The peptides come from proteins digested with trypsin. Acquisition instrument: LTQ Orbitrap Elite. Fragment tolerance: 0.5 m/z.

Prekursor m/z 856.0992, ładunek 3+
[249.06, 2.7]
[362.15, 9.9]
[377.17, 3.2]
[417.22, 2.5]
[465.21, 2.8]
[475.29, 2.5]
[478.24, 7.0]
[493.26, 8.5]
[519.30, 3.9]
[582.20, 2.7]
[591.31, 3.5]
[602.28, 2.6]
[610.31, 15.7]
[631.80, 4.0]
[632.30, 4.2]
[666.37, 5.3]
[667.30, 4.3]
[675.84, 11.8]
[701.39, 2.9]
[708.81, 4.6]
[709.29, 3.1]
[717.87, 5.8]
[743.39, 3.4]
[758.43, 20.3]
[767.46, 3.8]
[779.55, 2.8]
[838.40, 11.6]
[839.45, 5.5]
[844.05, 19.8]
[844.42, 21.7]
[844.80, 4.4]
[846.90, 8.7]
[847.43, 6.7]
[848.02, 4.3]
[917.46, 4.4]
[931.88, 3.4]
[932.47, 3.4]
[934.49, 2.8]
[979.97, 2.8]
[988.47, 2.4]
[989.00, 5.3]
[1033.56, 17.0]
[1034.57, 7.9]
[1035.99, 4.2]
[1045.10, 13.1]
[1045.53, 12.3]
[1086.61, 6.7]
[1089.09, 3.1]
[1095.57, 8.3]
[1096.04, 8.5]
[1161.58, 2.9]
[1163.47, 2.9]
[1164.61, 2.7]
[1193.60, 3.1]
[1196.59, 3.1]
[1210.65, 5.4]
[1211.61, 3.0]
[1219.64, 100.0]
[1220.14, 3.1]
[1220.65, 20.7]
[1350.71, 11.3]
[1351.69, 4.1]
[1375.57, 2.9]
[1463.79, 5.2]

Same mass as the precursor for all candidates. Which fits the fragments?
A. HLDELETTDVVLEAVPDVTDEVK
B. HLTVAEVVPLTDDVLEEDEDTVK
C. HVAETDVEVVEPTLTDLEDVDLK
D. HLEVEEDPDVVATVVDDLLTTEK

D (HLEVEEDPDVVATVVDDLLTTEK). Ion matches (b and y): 6 for A, 3 for B, 7 for C and 18 for D.

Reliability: 99%
What each peak is: b3-H2O 362.15, y3 377.17, b8++ 475.29, y4 478.24, y5 591.31, b11++ 631.80, b13++ 717.87, b14-H2O++ 758.43, b14++ 767.46, y8-NH3 917.46, b17++ 931.88, y8 934.49, b18++ 988.47, y9 1033.56, y9 13C 1034.57, b20++ 1096.04, b10 1163.47, b10 13C 1164.61, b22++ 1210.65